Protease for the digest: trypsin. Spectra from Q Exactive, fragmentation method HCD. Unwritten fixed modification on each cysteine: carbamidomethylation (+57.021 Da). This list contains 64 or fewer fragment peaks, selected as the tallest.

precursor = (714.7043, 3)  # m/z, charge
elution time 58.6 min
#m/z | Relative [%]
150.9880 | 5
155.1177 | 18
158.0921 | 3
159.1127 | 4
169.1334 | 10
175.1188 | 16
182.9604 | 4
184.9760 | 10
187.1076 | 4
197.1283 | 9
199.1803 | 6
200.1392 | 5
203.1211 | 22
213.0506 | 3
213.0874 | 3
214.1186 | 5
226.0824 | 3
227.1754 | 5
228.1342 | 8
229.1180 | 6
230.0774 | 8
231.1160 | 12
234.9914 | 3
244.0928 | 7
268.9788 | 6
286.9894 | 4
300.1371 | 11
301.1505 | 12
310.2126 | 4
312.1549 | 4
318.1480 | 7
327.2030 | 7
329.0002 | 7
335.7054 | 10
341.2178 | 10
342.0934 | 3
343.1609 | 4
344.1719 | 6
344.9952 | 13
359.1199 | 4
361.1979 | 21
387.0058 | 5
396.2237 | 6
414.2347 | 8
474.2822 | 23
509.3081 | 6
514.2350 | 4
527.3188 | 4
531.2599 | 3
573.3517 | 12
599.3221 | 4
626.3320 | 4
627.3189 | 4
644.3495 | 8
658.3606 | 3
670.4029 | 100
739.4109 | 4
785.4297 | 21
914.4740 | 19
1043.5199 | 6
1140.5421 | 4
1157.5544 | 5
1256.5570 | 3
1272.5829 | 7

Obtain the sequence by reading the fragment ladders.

The precursor, m/z 714.7043 with charge state 3+, has neutral mass 2141.091 Da.

y series from the C-terminal end, starting value H2O + H+ (19.018):
y1 175.1188: +156.1010 = R
y2 361.1979: +186.0791 = W
y3 474.2822: +113.0843 = L/I
y4 573.3517: +99.0695 = V
y5 670.4029: +97.0512 = P
y6 785.4297: +115.0268 = D
y7 914.4740: +129.0443 = E
y8 1043.5199: +129.0459 = E
y9 1157.5544: +114.0345 = N
y10 1272.5829: +115.0285 = D
Going from the last y ion to the whole peptide (MH+): 869.52 = a gap, left open

With a proton (1.007) as the starting point, the b ladder from the N-terminus reads:
b2 231.1160: +230.1087 = a gap that may be E + T, or M + V (this step gives no order)
b3 318.1480: +87.0320 = S
b5 531.2599: +213.1119 = a gap that may be G + R, or N + V (this step gives no order)
b6 644.3495: +113.0896 = L/I

Across the two ladders, b 644.3495 to the complement of y 1272.5829: 226.17 = tentatively L/I + L/I

These steps get as far as [gap 230.1087]S[gap 213.1119]L[gap 226.17]DNEEDPVLWR, leaving the gaps open. Mass does not tell L from I, so L stands for either.

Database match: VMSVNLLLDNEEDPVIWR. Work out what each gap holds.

- VM: calculated 230.109, observed 230.1087
- VN: calculated 213.111, observed 213.1119
- LL: calculated 226.168, observed 226.17
Whole peptide: calculated 2141.083 Da, measured 2141.091.

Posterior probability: 0.99
Peak assignments: 158.0921 = y1-NH3, 159.1127 = internal-SV-CO, 169.1334 = internal-PV-CO, 175.1188 = y1, 187.1076 = internal-SV, 197.1283 = internal-PV, 199.1803 = internal-LL-CO, 200.1392 = internal-NL-CO, 203.1211 = a2, 213.0874 = internal-DP, 214.1186 = internal-VN, 226.0824 = internal-NE-H2O, 227.1754 = internal-LL, 228.1342 = internal-NL, 229.1180 = internal-LD, 230.0774 = internal-DN, 231.1160 = b2, 244.0928 = internal-NE, 300.1371 = b3-H2O, 301.1505 = internal-SVN, 310.2126 = internal-PVI, 312.1549 = internal-DPV, 318.1480 = b3, 327.2030 = internal-VNL, 335.7054 = y5²⁺, 341.2178 = internal-NLL, 343.1609 = internal-LDN, 344.1719 = y2-NH3, 359.1199 = internal-DNE, 361.1979 = y2, 414.2347 = internal-SVNL, 474.2822 = y3, 514.2350 = b5-NH3, 531.2599 = b5, 573.3517 = y4, 626.3320 = b6-H2O, 627.3189 = b6-NH3, 644.3495 = b6, 670.4029 = y5, 739.4109 = b7-H2O, 785.4297 = y6, 914.4740 = y7, 1043.5199 = y8, 1157.5544 = y9, 1272.5829 = y10